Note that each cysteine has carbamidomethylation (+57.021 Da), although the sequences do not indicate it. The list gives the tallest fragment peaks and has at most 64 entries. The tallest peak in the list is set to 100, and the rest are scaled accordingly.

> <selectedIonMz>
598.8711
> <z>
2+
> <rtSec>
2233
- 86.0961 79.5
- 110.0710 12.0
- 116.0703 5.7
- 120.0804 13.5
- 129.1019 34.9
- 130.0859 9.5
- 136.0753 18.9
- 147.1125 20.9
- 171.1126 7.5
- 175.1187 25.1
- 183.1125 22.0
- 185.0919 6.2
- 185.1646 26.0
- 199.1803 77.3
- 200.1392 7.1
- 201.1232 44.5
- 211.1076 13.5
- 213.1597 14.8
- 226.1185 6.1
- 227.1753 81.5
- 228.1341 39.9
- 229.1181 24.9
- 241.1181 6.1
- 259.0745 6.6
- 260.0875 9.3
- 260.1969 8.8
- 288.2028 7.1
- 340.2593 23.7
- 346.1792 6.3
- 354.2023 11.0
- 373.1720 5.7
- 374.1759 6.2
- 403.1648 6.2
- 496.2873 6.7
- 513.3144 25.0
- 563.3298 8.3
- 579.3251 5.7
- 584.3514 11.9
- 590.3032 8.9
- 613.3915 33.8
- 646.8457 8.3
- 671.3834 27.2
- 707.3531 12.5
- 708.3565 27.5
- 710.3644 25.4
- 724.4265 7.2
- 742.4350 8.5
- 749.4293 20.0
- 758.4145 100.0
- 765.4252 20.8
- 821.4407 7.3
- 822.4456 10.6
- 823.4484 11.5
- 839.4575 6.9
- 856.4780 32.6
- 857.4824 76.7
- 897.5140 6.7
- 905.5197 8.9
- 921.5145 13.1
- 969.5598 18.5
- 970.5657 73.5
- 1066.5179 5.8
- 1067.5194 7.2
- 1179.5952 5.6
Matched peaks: 175.1187: y1, 288.2028: y2, 513.3144: y4, 584.3514: y5, 671.3834: y6, 758.4145: y7, 857.4824: y8, 970.5657: y9, 227.1753: b2, 340.2593: b3, 613.3915: b6, 496.2873: y4-NH3, 199.1803: a2, 185.1646: int IV-CO, 213.1597: int IV, 226.1185: int PQ, 86.0961: imm. L/I
Leading candidate: IIIVSSAPQIR
P(correct): 99%
Mods: none
Elemental formula: C54H97N15O15
Error: -1.0 ppm
Observed mass: 1195.728 Da

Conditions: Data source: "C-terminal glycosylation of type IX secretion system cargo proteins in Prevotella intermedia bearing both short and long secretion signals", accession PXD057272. The sample under study is from Prevotella intermedia ATCC 25611 = DSM 20706. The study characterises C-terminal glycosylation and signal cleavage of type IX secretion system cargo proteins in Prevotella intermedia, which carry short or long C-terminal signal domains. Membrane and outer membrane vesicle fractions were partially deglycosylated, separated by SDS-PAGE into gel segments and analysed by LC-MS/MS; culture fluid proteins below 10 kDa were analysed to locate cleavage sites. Experimental condition: strain: ATCC 25611; medium: brain-heart infusion and tryptic soy broth with hemin, vitamin K and cysteine; time: 24 h growth. The enzyme used for digestion was trypsin. Data were collected on Orbitrap Fusion Lumos.